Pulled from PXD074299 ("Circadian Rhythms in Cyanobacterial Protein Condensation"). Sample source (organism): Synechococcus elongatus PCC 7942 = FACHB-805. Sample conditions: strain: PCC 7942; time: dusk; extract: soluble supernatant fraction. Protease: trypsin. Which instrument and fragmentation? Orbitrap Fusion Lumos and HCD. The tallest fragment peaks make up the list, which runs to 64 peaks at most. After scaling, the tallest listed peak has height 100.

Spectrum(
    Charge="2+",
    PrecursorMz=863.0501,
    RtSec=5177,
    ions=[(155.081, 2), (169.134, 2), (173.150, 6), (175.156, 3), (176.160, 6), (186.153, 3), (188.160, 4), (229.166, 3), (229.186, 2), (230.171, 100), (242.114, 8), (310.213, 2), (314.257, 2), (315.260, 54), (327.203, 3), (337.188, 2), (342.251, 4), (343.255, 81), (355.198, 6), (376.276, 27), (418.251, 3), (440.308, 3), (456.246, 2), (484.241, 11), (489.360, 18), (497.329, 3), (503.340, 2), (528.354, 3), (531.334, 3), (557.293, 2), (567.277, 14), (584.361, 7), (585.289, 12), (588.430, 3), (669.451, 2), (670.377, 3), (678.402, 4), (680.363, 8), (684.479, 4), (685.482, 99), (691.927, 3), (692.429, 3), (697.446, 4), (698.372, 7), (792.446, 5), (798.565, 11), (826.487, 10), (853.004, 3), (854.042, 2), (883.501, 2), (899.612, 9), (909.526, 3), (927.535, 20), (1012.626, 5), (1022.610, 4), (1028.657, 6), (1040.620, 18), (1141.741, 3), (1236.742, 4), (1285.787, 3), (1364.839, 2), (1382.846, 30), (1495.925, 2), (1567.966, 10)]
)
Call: [+229.1629]-LPGSLETIPVLK[+229.1629]
Assignment confidence: confident
Not ruled out: n/a
Theoretical neutral mass: 1724.0854 Da
Bond coverage: 11 of 11
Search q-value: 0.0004
Source protein: Aconitate hydratase B (Synpcc7942_0903, Q31PT6)
Position in protein: 207-218
Protein's organism: Synechococcus elongatus
Order not fixed by the main ion series: none
Annotated peaks: 376.276: y1, 489.360: y2, 588.430: y3, 685.482: y4, 798.565: y5, 899.612: y6, 1028.657: y7, 1141.741: y8, 1285.787: y10, 1382.846: y11, 691.927: y11(2+), 343.255: b1, 440.308: b2, 497.329: b3, 584.361: b4, 697.446: b5, 826.487: b6, 927.535: b7, 1040.620: b8, 1236.742: b10, 1364.839: y11-H2O, 909.526: b7-H2O, 1022.610: b8-H2O, 315.260: a1, 669.451: a5, 1012.626: a8, 854.042: precursor-H2O(2+), 155.081: PG internal, 242.114: PGS internal, 310.213: IPV internal, 355.198: PGSL internal, 484.241: PGSLE internal, 585.289: PGSLET internal, 230.171: intact tag, 692.429: y11(2+) iso1